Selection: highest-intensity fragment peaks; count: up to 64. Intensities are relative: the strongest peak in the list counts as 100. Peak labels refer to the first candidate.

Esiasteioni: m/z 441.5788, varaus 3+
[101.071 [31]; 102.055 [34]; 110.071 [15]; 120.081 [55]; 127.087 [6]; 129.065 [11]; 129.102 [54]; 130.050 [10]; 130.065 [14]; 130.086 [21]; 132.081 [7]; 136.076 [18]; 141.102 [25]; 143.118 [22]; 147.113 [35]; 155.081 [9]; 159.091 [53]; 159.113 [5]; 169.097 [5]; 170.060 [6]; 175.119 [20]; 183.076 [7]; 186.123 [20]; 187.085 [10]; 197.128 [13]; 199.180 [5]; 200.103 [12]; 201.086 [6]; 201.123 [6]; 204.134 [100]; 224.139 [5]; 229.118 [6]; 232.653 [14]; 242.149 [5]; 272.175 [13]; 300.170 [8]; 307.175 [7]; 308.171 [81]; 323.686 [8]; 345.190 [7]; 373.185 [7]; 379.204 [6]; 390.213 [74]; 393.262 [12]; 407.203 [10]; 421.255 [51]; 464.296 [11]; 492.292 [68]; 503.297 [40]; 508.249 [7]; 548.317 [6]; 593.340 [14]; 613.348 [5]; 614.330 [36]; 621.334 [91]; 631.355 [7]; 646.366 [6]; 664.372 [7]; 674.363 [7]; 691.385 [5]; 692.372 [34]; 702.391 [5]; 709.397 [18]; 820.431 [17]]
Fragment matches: 147.113 = y1 +K; 204.134 = y2 +G; 390.213 = y3 +W; 503.297 = y4 +L; 631.355 = y5 +Q; 702.391 = y6 +A; 308.171 = b2 +(cam)-IH; 421.255 = b3 +L; 492.292 = b4 +A; 621.334 = b5 +E; 692.372 = b6 +A; 820.431 = b7 +Q; 129.102 = y1-H2O; 130.086 = y1-NH3; 186.123 = y2-H2O; 373.185 = y3-NH3; 614.330 = y5-NH3; 674.363 = b6-H2O; 143.118 = a1; 393.262 = a3; 464.296 = a4; 593.340 = a5; 664.372 = a6; 183.076 = AE-H2O internal; 200.103 = AQ internal; 201.086 = AE internal; 242.149 = QL internal; 272.175 = LW-CO internal; 300.170 = LW internal; 101.071 = imm Q; 102.055 = imm E; 110.071 = imm H; 159.091 = imm W
Peptide call: (cam)-IHLAEAQLWGK
Conf.: 50%
Not ruled out: IH(cam)LAEAQLWGK (25%)
Too few site-determining ions to place the modification firmly.

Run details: The analysed material came from Phaeodactylum tricornutum. Conditions of this sample: material: cells. Cleavage enzyme: trypsin. The experiment used Q Exactive Plus as its mass spectrometer.